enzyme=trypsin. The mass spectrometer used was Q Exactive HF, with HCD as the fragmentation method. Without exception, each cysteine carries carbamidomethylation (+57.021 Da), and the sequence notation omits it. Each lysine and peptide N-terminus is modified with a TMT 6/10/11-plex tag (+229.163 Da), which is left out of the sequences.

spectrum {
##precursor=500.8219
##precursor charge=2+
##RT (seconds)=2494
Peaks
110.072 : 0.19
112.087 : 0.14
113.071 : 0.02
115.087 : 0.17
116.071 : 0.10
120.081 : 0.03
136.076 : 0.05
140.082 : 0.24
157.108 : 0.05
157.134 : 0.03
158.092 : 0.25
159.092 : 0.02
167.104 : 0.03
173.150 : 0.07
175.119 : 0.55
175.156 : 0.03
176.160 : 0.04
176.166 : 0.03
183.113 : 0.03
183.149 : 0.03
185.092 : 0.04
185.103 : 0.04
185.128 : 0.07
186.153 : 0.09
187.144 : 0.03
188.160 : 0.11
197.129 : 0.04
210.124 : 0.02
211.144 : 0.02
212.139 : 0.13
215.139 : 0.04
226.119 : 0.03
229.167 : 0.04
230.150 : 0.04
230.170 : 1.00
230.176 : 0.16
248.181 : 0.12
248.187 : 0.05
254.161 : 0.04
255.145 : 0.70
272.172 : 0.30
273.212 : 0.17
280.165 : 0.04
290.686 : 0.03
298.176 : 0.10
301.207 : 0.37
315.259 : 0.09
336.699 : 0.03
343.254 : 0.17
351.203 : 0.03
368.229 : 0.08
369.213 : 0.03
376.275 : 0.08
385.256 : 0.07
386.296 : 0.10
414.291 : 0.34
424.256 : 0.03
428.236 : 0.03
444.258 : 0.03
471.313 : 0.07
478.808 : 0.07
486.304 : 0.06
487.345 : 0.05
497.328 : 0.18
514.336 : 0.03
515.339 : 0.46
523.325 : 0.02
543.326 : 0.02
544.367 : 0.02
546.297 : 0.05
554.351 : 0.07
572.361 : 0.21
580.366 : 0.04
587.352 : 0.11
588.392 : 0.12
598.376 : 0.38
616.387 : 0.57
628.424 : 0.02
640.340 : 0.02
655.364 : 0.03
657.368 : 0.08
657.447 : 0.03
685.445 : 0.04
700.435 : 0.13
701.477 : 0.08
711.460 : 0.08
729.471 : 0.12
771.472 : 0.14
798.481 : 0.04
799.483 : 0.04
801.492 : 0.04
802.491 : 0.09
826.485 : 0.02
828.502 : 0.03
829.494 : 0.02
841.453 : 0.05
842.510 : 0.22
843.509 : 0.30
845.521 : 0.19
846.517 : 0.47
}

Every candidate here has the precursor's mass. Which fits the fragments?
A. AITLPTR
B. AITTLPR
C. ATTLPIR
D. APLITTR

Answer: B
Matched b and y fragment ions: 8 for A, 11 for B, 5 for C and 3 for D.

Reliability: secure
Peaks accounted for: 230.170 [intact tag] | 255.145 [y2-NH3] | 616.387 [b4] | 175.119 [y1] | 515.339 [b3] | 598.376 [b4-H2O] | 301.207 [b1] | 414.291 [b2] | 272.172 [y2] | 158.092 [y1-NH3] | 497.328 [b3-H2O] | 273.212 [a1] | 112.087 [imm R-NH3] | 700.435 [y6] | 729.471 [b5] | 588.392 [a4] | 587.352 [y5] | 386.296 [a2] | 368.229 [y3-NH3] | 701.477 [a5] | 711.460 [b5-H2O] | 385.256 [y3] | 486.304 [y4] | 157.108 [y1-H2O] | 487.345 [a3] | 254.161 [y2-H2O] | 197.129 [int(IT-H2O)] | 215.139 [int(IT)] | 187.144 [int(IT-CO)] | 183.149 [int(LP-CO)] | 211.144 [int(LP)]